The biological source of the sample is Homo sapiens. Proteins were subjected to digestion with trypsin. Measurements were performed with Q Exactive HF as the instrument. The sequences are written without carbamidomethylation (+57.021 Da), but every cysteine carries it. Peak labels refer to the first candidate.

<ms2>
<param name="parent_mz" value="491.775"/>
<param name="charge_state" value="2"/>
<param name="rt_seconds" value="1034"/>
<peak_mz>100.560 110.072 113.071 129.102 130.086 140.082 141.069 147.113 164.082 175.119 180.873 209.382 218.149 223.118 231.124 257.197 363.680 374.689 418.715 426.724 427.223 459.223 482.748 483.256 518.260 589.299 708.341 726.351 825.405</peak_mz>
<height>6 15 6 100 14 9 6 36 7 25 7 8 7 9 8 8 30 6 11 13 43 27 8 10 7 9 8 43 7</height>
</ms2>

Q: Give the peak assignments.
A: 147.113 y1; 218.149 y2; 518.260 y5; 589.299 y6; 726.351 y7; 363.680 y7²⁺; 257.197 b2; 418.715 b8²⁺; 129.102 y1-H2O; 130.086 y1-NH3; 708.341 y7-H2O; 374.689 b7-NH3²⁺; 483.256 precursor-NH3²⁺; 110.072 immonium H

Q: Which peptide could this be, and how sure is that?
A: KKHADNAAK
ID confidence: 0.99

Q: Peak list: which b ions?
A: b2 and b8.